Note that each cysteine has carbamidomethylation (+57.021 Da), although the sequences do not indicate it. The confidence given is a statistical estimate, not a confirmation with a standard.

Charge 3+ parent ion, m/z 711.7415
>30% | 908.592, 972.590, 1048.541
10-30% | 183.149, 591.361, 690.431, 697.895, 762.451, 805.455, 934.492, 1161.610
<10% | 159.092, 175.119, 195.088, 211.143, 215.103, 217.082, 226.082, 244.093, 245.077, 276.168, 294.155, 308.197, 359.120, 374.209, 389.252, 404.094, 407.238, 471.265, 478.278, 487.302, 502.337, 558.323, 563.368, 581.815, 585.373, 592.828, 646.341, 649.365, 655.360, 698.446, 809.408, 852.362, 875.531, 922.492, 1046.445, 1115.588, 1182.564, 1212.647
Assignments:
175.119 → y1
276.168 → y2
389.252 → y3
502.337 → y4
649.365 → y5
762.451 → y6
875.531 → y7
972.590 → y8
195.088 → b2
294.155 → b3
407.238 → b4
478.278 → b5
591.361 → b6
690.431 → b7
805.455 → b8
934.492 → b9
1048.541 → b10
1161.610 → b11
585.373 → y5-CH4SO
908.592 → y8-CH4SO
563.368 → a6
183.149 → int LP-CO
211.143 → int LP
215.103 → int VD
217.082 → int DE-CO
226.082 → int EN-H2O
244.093 → int EN
245.077 → int DE
359.120 → int DEN
374.209 → int IIM(+15.99)
471.265 → int PIIM(+15.99)
Potential peptides:
- HGVLALVDENLPIIM(+15.99)ILTR (prob. 0.99)
Chemical formula: C96H165N25O27S
Intensity explained: 85%
Bonds covered: 17 of 18
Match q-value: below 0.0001
Protein: glutamine--fructose-6-phosphate transaminase (isomerizing) (SMACR_00314, A0A8S9A5X9)

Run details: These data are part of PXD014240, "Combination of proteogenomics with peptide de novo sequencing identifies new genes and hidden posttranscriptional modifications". Sample from Sordaria macrospora. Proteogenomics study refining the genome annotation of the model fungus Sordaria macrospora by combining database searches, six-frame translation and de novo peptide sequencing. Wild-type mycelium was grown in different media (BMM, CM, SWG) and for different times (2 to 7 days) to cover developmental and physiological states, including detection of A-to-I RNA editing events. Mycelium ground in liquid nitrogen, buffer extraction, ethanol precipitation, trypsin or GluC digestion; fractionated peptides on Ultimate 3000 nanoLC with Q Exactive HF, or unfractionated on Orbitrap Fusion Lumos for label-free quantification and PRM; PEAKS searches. The peptides come from proteins digested with trypsin.